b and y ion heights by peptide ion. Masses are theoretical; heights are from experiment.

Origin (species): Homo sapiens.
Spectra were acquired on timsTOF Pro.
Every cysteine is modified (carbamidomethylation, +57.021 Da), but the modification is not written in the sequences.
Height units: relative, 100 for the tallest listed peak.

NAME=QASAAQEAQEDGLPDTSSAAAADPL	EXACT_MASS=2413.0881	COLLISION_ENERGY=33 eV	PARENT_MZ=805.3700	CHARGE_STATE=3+
229.155,"72" "y2"
344.182,"98" "y3"
358.172,"56" "b4"
429.209,"35" "b5"
557.268,"21" "b6"
557.293,"100" "y6"
686.310,"38" "b7"
757.348,"79" "b8"
1115.521,"55" "y12"
1129.476,"37" "b11"
1186.497,"80" "b12"
1299.581,"19" "b13"
1511.661,"63" "b15"

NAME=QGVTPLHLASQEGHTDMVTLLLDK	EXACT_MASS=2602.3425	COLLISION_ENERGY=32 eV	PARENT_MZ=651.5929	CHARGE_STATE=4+
262.140,"33" "y2"
285.156,"67" "b3"
367.203,"40" "b7++"
375.224,"100" "y3"
386.203,"28" "b4"
488.308,"63" "y4"
524.291,"31" "y9++"
601.392,"27" "y5"
643.345,"52" "y11++"
671.855,"57" "y12++"
702.440,"14" "y6"
736.377,"21" "y13++"
800.406,"52" "y14++"
801.508,"25" "y7"
836.408,"47" "b16++"
843.922,"54" "y15++"
879.441,"37" "y16++"
932.549,"14" "y8"
935.983,"33" "y17++"
1004.512,"42" "y18++"
1047.575,"48" "y9"
1148.623,"17" "y10"
1285.682,"21" "y11"
1599.805,"13" "y14"

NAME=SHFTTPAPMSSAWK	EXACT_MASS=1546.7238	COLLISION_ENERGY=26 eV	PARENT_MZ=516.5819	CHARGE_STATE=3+
372.167,"53" "b3"
403.697,"95" "y7++"
404.229,"44" "y3"
473.214,"50" "b4"
487.742,"19" "y9++"
491.261,"54" "y4"
574.262,"100" "b5"
578.293,"78" "y5"
671.315,"13" "b6"
701.316,"16" "b13++"
709.334,"31" "y6"
742.352,"55" "b7"
806.387,"55" "y7"

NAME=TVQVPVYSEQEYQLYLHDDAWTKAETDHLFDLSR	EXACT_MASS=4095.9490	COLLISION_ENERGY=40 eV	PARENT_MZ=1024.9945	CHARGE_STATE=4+
329.182,"100" "b3"
375.235,"28" "y3"
428.250,"29" "b4"
552.278,"62" "y9++"
624.372,"6" "b6"
652.318,"35" "y11++"
750.414,"35" "y6"
787.435,"27" "b7"
874.467,"29" "b8"
887.473,"20" "y7"
895.447,"37" "y15++"
952.961,"45" "y16++"
1002.500,"11" "y8"
1103.548,"26" "y9"

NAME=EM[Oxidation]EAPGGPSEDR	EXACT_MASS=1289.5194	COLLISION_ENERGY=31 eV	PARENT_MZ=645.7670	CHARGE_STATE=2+
477.165,"100" "b4"
717.316,"28" "y7"
814.369,"57" "y8"
885.406,"45" "y9"
1014.449,"68" "y10"

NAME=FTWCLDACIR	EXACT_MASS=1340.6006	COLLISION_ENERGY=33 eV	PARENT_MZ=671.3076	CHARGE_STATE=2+
288.203,"56" "y2"
448.234,"22" "y3"
519.271,"100" "y4"
595.233,"63" "b4"
634.298,"75" "y5"
747.382,"63" "y6"
823.344,"18" "b6"
894.381,"12" "b7"
907.412,"43" "y7"
1093.492,"39" "y8"

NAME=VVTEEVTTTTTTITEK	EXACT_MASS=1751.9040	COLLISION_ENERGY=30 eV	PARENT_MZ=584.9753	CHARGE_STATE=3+
276.155,"53" "y2"
300.192,"60" "b3"
377.203,"100" "y3"
397.219,"56" "y7++"
498.266,"11" "y9++"
558.277,"78" "b5"
591.335,"56" "y5"
657.345,"42" "b6"
692.383,"31" "y6"
758.393,"22" "b7"
793.430,"42" "y7"
894.478,"47" "y8"
995.526,"32" "y9"
1061.536,"22" "b10"
1096.573,"32" "y10"

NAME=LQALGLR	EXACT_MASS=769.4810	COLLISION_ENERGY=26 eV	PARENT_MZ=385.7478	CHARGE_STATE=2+
242.150,"58" "b2"
345.224,"39" "y3"
458.309,"57" "y4"
483.293,"47" "b5"
529.346,"100" "y5"
657.404,"87" "y6"

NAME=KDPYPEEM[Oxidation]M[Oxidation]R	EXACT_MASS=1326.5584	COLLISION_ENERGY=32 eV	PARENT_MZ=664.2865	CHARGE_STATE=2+
244.129,"78" "b2"
469.190,"84" "y3"
504.245,"100" "b4"
727.275,"51" "y5"
824.328,"46" "y6"
1084.444,"88" "y8"

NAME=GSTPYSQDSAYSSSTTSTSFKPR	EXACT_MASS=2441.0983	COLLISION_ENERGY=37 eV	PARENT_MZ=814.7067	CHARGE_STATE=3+
272.172,"97" "y2"
400.267,"47" "y3"
411.727,"80" "y7++"
506.225,"24" "b5"
512.775,"100" "y9++"
593.257,"39" "b6"
599.807,"61" "y11++"
634.367,"46" "y5"
643.323,"56" "y12++"
721.315,"31" "b7"
735.415,"21" "y6"
822.447,"38" "y7"
836.342,"48" "b8"
861.402,"72" "y16++"
923.495,"33" "y8"
925.432,"71" "y17++"
968.948,"84" "y18++"
1024.542,"50" "y9"
1050.479,"57" "y19++"
1099.006,"40" "y20++"
1285.638,"18" "y12"
1448.702,"22" "y13"